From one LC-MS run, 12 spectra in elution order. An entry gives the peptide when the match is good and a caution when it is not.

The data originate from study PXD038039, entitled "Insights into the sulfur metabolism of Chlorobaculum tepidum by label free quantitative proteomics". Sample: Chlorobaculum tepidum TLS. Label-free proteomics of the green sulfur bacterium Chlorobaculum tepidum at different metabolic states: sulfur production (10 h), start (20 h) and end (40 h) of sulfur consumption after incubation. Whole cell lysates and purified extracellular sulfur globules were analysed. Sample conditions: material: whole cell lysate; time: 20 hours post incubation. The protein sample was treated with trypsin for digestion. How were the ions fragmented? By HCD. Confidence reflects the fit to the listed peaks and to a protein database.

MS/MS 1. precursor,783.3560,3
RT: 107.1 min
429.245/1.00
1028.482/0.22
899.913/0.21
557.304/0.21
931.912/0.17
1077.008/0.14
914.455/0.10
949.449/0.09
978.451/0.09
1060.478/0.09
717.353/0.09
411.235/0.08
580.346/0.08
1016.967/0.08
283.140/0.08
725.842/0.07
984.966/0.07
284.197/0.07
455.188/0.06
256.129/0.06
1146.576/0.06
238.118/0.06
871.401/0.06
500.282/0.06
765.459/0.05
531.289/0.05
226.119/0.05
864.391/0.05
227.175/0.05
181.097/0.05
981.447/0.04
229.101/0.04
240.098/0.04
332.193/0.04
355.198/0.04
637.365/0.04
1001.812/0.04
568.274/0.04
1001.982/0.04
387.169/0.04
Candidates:
1. MPSAVGYQPTLSTEM[+15.9949]GELQDR plus a sodium ion in place of a proton (+21.982 Da), site not determined - 40%
Precursor neutral mass: 2347.046 Da
Ion assignments:
429.245/1.00 none
1028.482/0.22 y19-CH4SO(2+)
899.913/0.21 y16-CH4SO(2+)
557.304/0.21 none
931.912/0.17 y16(2+)
1077.008/0.14 none
914.455/0.10 none
949.449/0.09 y17-CH4SO(2+)
978.451/0.09 none
1060.478/0.09 y19(2+)
717.353/0.09 y6
411.235/0.08 none
580.346/0.08 none
1016.967/0.08 y18(2+)
283.140/0.08 none
725.842/0.07 none
984.966/0.07 y18-CH4SO(2+)
284.197/0.07 none
455.188/0.06 none
256.129/0.06 none
1146.576/0.06 none
238.118/0.06 none
871.401/0.06 none
500.282/0.06 none
765.459/0.05 none
531.289/0.05 y4
226.119/0.05 none
864.391/0.05 y7
227.175/0.05 none
181.097/0.05 none
981.447/0.04 y17(2+)
229.101/0.04 b2
240.098/0.04 none
332.193/0.04 none
355.198/0.04 none
637.365/0.04 none
1001.812/0.04 none
568.274/0.04 none
1001.982/0.04 none
387.169/0.04 b4

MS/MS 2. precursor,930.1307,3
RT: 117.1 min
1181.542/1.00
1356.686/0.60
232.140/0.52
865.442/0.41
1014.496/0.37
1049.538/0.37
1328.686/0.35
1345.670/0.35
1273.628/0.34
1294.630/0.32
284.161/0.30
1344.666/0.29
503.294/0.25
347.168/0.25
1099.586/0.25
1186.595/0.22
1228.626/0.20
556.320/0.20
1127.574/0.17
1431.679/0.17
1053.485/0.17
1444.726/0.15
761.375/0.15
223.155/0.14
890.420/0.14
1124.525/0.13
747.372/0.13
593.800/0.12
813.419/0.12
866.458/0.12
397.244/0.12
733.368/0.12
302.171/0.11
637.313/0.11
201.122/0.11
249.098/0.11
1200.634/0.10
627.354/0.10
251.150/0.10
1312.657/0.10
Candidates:
1. RSNVVAGESGGITQHIGAYEVSLDDGR as its M+1 isotope - 99%
Theoretical neutral mass: 2786.3583 Da
Cleavages seen: 15 of 26
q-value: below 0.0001
Precursor neutral mass: 2787.370 Da (M+1 peak)
Residues the ladder does not order: R1-V5, G7-E8, S9-G11, V21-D24, G26-R27
Ion assignments:
1181.542/1.00 y11
1356.686/0.60 b14
232.140/0.52 y2
865.442/0.41 none
1014.496/0.37 b11
1049.538/0.37 none
1328.686/0.35 a14
1345.670/0.35 none
1273.628/0.34 none
1294.630/0.32 y12
284.161/0.30 none
1344.666/0.29 none
503.294/0.25 none
347.168/0.25 y3
1099.586/0.25 a12
1186.595/0.22 none
1228.626/0.20 b13
556.320/0.20 b5
1127.574/0.17 b12
1431.679/0.17 y13
1053.485/0.17 y9
1444.726/0.15 none
761.375/0.15 y7
223.155/0.14 internal-HI-CO
890.420/0.14 y8
1124.525/0.13 y10
747.372/0.13 b15(2+)
593.800/0.12 none
813.419/0.12 b8
866.458/0.12 none
397.244/0.12 none
733.368/0.12 none
302.171/0.11 none
637.313/0.11 none
201.122/0.11 internal-SL
249.098/0.11 none
1200.634/0.10 a13
627.354/0.10 b6
251.150/0.10 internal-HI
1312.657/0.10 none

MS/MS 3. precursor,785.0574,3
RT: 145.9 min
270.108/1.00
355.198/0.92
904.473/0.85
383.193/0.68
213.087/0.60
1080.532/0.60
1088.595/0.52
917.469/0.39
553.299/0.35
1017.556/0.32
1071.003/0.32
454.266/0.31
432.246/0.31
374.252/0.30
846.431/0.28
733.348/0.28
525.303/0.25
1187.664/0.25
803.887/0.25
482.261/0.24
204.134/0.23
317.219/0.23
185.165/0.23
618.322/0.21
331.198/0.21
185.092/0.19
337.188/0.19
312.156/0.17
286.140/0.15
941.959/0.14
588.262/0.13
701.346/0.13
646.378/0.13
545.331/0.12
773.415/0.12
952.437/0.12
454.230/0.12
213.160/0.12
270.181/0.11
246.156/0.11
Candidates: unidentified
Precursor neutral mass: 2352.150 Da

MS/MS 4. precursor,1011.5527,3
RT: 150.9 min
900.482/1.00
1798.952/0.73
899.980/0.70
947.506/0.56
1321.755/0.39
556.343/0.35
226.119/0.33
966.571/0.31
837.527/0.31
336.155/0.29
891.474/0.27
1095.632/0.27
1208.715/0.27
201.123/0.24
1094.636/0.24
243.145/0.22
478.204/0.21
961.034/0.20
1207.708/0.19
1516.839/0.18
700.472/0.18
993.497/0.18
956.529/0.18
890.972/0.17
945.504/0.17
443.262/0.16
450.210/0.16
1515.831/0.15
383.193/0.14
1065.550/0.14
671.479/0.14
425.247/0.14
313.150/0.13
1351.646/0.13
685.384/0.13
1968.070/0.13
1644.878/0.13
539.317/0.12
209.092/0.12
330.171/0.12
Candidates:
1. LSNKIEVTAYIPGEGHNLQEHSIVLIR as its M+2 isotope - 99%
Theoretical neutral mass: 3029.6298 Da
Cleavages seen: 13 of 26
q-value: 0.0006
Precursor neutral mass: 3031.636 Da (M+2 peak)
Residues the ladder does not order: L1-S2, N3-K4, V7-A9, Y10-I11, P12-G13, E14-H16, S22-R27
Ion assignments:
900.482/1.00 y16(2+)+i
1798.952/0.73 y16
899.980/0.70 y16(2+)
947.506/0.56 y17-H2O(2+)
1321.755/0.39 y11
556.343/0.35 b5
226.119/0.33 none
966.571/0.31 y8
837.527/0.31 y7
336.155/0.29 internal-TAY
891.474/0.27 y16-NH3(2+)
1095.632/0.27 y9+i
1208.715/0.27 y10+i
201.123/0.24 b2
1094.636/0.24 y9
243.145/0.22 internal-NK
478.204/0.21 internal-PGEGH
961.034/0.20 none
1207.708/0.19 y10
1516.839/0.18 none
700.472/0.18 y6
993.497/0.18 none
956.529/0.18 b9
890.972/0.17 y16-H2O(2+)
945.504/0.17 none
443.262/0.16 b4
450.210/0.16 none
1515.831/0.15 none
383.193/0.14 none
1065.550/0.14 none
671.479/0.14 none
425.247/0.14 b4-H2O
313.150/0.13 none
1351.646/0.13 none
685.384/0.13 b6
1968.070/0.13 none
1644.878/0.13 y14
539.317/0.12 b5-NH3
209.092/0.12 none
330.171/0.12 none

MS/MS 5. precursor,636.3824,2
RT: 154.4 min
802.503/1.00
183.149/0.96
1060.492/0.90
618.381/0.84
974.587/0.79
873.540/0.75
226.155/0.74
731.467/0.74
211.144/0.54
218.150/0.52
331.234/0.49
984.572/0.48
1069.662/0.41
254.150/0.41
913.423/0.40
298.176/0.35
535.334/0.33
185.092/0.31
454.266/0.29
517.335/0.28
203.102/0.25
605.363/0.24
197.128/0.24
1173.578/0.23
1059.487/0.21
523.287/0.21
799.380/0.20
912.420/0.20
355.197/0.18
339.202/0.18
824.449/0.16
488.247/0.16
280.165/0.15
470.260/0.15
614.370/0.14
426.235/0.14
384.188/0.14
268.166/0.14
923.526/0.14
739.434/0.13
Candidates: unknown
Precursor neutral mass: 1270.750 Da

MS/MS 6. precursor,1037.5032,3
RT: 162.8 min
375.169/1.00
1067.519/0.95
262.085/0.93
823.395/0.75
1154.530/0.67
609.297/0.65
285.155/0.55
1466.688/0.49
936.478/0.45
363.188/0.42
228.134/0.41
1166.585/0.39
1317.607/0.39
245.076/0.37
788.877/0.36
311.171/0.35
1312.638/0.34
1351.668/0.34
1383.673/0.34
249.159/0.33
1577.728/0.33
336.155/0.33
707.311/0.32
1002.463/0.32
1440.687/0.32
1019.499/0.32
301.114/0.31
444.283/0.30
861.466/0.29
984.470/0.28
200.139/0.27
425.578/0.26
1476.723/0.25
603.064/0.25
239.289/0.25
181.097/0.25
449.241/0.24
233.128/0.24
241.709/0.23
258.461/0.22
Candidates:
1. AYTLFAKDDEYVVQN[+0.9840]GQVMIVDEFTGR as its M+1 isotope - 90%
Theoretical neutral mass: 3108.4750 Da
Cleavages seen: 11 of 26
Precursor neutral mass: 3109.488 Da (M+1 peak)
Residues the ladder does not order: A1-T3, F5-E10, V12-Q14, G16-Q17, V21-D22, E23-R27
Ion assignments:
375.169/1.00 none
1067.519/0.95 y9
262.085/0.93 none
823.395/0.75 y7
1154.530/0.67 b10
609.297/0.65 y5
285.155/0.55 internal-GQV
1466.688/0.49 y13
936.478/0.45 y8
363.188/0.42 none
228.134/0.41 internal-VQ
1166.585/0.39 y10
1317.607/0.39 b11
245.076/0.37 internal-DE
788.877/0.36 y14-H2O(2+)
311.171/0.35 none
1312.638/0.34 none
1351.668/0.34 y12
1383.673/0.34 none
249.159/0.33 none
1577.728/0.33 y14-NH3
336.155/0.33 b3
707.311/0.32 none
1002.463/0.32 none
1440.687/0.32 none
1019.499/0.32 none
301.114/0.31 internal-QN[+0.9840]G
444.283/0.30 none
861.466/0.29 none
984.470/0.28 none
200.139/0.27 internal-AK
425.578/0.26 none
1476.723/0.25 none
603.064/0.25 none
239.289/0.25 none
181.097/0.25 none
449.241/0.24 b4
233.128/0.24 none
241.709/0.23 none
258.461/0.22 none

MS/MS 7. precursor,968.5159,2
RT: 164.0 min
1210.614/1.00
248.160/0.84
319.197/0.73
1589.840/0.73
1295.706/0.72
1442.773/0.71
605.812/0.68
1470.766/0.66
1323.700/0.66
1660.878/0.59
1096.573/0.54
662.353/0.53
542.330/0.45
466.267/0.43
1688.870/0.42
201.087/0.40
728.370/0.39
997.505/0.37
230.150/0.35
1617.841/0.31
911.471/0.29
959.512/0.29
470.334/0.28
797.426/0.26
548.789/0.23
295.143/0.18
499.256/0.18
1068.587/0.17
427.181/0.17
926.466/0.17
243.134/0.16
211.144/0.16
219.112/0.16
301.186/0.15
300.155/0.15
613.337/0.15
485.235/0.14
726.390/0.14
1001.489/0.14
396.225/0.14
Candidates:
1. AEVNASRPTAVNLFFATK - 99%
Theoretical neutral mass: 1935.0214 Da
Cleavages seen: 12 of 17
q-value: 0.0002
Precursor neutral mass: 1935.017 Da
Residues the ladder does not order: A1-E2, N4-A5, S6-R7, P8-T9, T17-K18
Ion assignments:
1210.614/1.00 b12
248.160/0.84 y2
319.197/0.73 y3
1589.840/0.73 a15
1295.706/0.72 a13
1442.773/0.71 a14
605.812/0.68 b12(2+)
1470.766/0.66 b14
1323.700/0.66 b13
1660.878/0.59 a16
1096.573/0.54 b11
662.353/0.53 b13(2+)
542.330/0.45 none
466.267/0.43 y4
1688.870/0.42 b16
201.087/0.40 b2
728.370/0.39 b7
997.505/0.37 b10
230.150/0.35 y2-H2O
1617.841/0.31 b15
911.471/0.29 none
959.512/0.29 p-H2O(2+)
470.334/0.28 none
797.426/0.26 none
548.789/0.23 b11(2+)
295.143/0.18 internal-FF
499.256/0.18 b10(2+)
1068.587/0.17 none
427.181/0.17 none
926.466/0.17 b9
243.134/0.16 none
211.144/0.16 none
219.112/0.16 internal-FA
301.186/0.15 y3-H2O
300.155/0.15 b3
613.337/0.15 y5
485.235/0.14 b5
726.390/0.14 none
1001.489/0.14 none
396.225/0.14 none

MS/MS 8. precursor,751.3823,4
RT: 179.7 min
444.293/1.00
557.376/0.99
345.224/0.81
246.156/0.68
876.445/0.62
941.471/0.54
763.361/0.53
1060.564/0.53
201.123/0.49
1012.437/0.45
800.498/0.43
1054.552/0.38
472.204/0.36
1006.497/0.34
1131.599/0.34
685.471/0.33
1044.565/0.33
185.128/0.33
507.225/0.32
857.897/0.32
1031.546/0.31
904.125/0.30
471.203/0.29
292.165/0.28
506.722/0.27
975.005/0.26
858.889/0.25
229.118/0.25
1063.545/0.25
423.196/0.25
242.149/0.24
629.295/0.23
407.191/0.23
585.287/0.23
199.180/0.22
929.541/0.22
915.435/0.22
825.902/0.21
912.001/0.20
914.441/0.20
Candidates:
1. YKDLQDIIAILGM[+15.9949]DELSDEDKLVVAR plus an aluminium ion in place of three protons (+23.958 Da), site not determined - 90%
Precursor neutral mass: 3001.500 Da
Ion assignments:
444.293/1.00 y4
557.376/0.99 y5
345.224/0.81 y3
246.156/0.68 y2
876.445/0.62 b7
941.471/0.54 none
763.361/0.53 b6
1060.564/0.53 b9
201.123/0.49 internal-LS
1012.437/0.45 none
800.498/0.43 y7
1054.552/0.38 none
472.204/0.36 internal-DLQD
1006.497/0.34 none
1131.599/0.34 y10
685.471/0.33 y6
1044.565/0.33 y9
185.128/0.33 internal-IA
507.225/0.32 none
857.897/0.32 none
1031.546/0.31 none
904.125/0.30 none
471.203/0.29 none
292.165/0.28 b2
506.722/0.27 none
975.005/0.26 none
858.889/0.25 y15(2+)
229.118/0.25 internal-DL
1063.545/0.25 none
423.196/0.25 none
242.149/0.24 internal-LQ
629.295/0.23 none
407.191/0.23 b3
585.287/0.23 none
199.180/0.22 none
929.541/0.22 y8
915.435/0.22 y16(2+)
825.902/0.21 none
912.001/0.20 none
914.441/0.20 none

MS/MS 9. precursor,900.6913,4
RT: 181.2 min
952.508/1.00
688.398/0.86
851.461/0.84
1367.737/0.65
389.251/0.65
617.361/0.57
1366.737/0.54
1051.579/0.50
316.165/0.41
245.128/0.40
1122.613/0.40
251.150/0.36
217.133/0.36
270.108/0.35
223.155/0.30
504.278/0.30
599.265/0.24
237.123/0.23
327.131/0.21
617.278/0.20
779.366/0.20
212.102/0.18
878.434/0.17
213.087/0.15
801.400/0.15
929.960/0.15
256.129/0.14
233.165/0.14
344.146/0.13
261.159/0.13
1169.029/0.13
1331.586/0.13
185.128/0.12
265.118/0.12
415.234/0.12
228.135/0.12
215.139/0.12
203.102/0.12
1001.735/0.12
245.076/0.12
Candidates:
1. TTADEVLAM[+15.9949]NPDGIFLSNGPGDPFAVTYAIDTIR as its M+2 isotope - 60%
2. TTADEVLAM[+15.9949]NPDGIFLSN[+0.9840]GPGDPFAVTYAIDTIR as its M+1 isotope - 20%
Precursor neutral mass: 3598.736 Da (M+2 peak)
Ion assignments, assuming the first:
952.508/1.00 y8
688.398/0.86 y6
851.461/0.84 y7
1367.737/0.65 y12+i
389.251/0.65 y3
617.361/0.57 y5
1366.737/0.54 y12
1051.579/0.50 y9
316.165/0.41 internal-PFA
245.128/0.40 internal-PF
1122.613/0.40 y10
251.150/0.36 none
217.133/0.36 internal-PF-CO
270.108/0.35 internal-PDG
223.155/0.30 none
504.278/0.30 y4
599.265/0.24 b6-H2O
237.123/0.23 internal-TY-CO
327.131/0.21 internal-NPD
617.278/0.20 b6
779.366/0.20 none
212.102/0.18 internal-NP
878.434/0.17 none
213.087/0.15 internal-PD
801.400/0.15 b8
929.960/0.15 none
256.129/0.14 b3-H2O
233.165/0.14 internal-IF-CO
344.146/0.13 internal-DEV
261.159/0.13 internal-IF
1169.029/0.13 none
1331.586/0.13 b13
185.128/0.12 internal-LA
265.118/0.12 internal-TY
415.234/0.12 internal-PFAV
228.135/0.12 none
215.139/0.12 internal-TI
203.102/0.12 b2
1001.735/0.12 none
245.076/0.12 internal-DE

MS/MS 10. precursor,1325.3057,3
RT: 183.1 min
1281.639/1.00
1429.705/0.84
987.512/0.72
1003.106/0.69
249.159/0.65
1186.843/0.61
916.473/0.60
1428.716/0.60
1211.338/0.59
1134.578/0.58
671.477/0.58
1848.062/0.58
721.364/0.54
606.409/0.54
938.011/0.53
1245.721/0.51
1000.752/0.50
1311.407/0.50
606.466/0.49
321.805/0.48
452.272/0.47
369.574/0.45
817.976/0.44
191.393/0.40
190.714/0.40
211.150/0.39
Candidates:
1. LYADSKGENIIHGSDSAENAAIESAFFFAAEEVVRVD as its M+2 isotope - 55%
Precursor neutral mass: 3972.895 Da (M+2 peak)
Ion assignments:
1281.639/1.00 y11
1429.705/0.84 none
987.512/0.72 y9
1003.106/0.69 none
249.159/0.65 a2
1186.843/0.61 none
916.473/0.60 y8
1428.716/0.60 y12
1211.338/0.59 none
1134.578/0.58 y10
671.477/0.58 none
1848.062/0.58 none
721.364/0.54 none
606.409/0.54 none
938.011/0.53 none
1245.721/0.51 none
1000.752/0.50 none
1311.407/0.50 none
606.466/0.49 none
321.805/0.48 none
452.272/0.47 none
369.574/0.45 none
817.976/0.44 none
191.393/0.40 none
190.714/0.40 none
211.150/0.39 none

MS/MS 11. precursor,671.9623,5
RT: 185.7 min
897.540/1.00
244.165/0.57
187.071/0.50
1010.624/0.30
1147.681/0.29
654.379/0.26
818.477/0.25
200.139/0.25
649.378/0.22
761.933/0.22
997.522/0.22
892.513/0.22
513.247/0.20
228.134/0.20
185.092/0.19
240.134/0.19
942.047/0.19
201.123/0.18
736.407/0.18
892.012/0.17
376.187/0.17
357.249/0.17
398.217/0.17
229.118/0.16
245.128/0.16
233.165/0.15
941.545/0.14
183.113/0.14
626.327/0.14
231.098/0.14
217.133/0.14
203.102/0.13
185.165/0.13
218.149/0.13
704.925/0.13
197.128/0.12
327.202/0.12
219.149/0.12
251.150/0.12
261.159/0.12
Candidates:
1. ADSPGRPLQYGTTEVFLDLFHLPSLKDLPK as its M+1 isotope - 90%
Theoretical neutral mass: 3353.7660 Da
Cleavages seen: 10 of 29
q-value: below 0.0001
Precursor neutral mass: 3354.775 Da (M+1 peak)
Residues the ladder does not order: A1-D2, S3-E14, D18-F20, P23-D27, P29-K30
Ion assignments:
897.540/1.00 y8
244.165/0.57 y2
187.071/0.50 b2
1010.624/0.30 y9
1147.681/0.29 y10
654.379/0.26 internal-PSLKDL
818.477/0.25 y14(2+)
200.139/0.25 none
649.378/0.22 internal-PGRPLQ
761.933/0.22 y13(2+)
997.522/0.22 none
892.513/0.22 y15(2+)+i
513.247/0.20 internal-DLFH
228.134/0.20 none
185.092/0.19 internal-SP
240.134/0.19 none
942.047/0.19 y16(2+)+i
201.123/0.18 internal-SL
736.407/0.18 none
892.012/0.17 y15(2+)
376.187/0.17 internal-EVF
357.249/0.17 y3
398.217/0.17 internal-LFH
229.118/0.16 internal-EV
245.128/0.16 none
233.165/0.15 internal-FL-CO
941.545/0.14 y16(2+)
183.113/0.14 internal-SL-H2O
626.327/0.14 none
231.098/0.14 internal-TE
217.133/0.14 none
203.102/0.13 internal-TT
185.165/0.13 none
218.149/0.13 none
704.925/0.13 none
197.128/0.12 none
327.202/0.12 none
219.149/0.12 none
251.150/0.12 internal-HL
261.159/0.12 internal-FL

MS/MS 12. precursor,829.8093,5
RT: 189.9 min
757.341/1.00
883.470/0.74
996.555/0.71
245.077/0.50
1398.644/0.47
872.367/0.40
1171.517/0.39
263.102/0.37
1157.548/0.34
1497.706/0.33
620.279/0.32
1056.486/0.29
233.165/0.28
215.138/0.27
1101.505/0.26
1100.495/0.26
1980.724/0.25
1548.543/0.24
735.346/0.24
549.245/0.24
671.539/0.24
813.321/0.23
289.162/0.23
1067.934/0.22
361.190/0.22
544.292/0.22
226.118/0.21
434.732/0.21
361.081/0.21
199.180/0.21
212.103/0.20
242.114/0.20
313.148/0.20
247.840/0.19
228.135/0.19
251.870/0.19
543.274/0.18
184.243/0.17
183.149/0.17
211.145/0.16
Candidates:
1. AMVKNPELLIFDEATSALDNESEKVVQDAIDHAMENR as its M+2 isotope - 90%
Theoretical neutral mass: 4141.9936 Da
Cleavages seen: 13 of 36
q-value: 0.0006
Precursor neutral mass: 4144.010 Da (M+2 peak)
Residues the ladder does not order: A1-N5, P6-L8, I10-L18, D19-K24, V26-Q27, A29-I30, M34-E35, N36-R37
Ion assignments:
757.341/1.00 y6
883.470/0.74 b8
996.555/0.71 b9
245.077/0.50 internal-DE
1398.644/0.47 y12
872.367/0.40 y7
1171.517/0.39 y10
263.102/0.37 internal-FD
1157.548/0.34 none
1497.706/0.33 y13
620.279/0.32 y5
1056.486/0.29 y9
233.165/0.28 none
215.138/0.27 none
1101.505/0.26 none
1100.495/0.26 y19(2+)
1980.724/0.25 none
1548.543/0.24 none
735.346/0.24 none
549.245/0.24 y4
671.539/0.24 none
813.321/0.23 none
289.162/0.23 y2
1067.934/0.22 none
361.190/0.22 none
544.292/0.22 b5
226.118/0.21 none
434.732/0.21 none
361.081/0.21 none
199.180/0.21 none
212.103/0.20 internal-NP
242.114/0.20 none
313.148/0.20 none
247.840/0.19 none
228.135/0.19 internal-VQ
251.870/0.19 none
543.274/0.18 none
184.243/0.17 none
183.149/0.17 none
211.145/0.16 none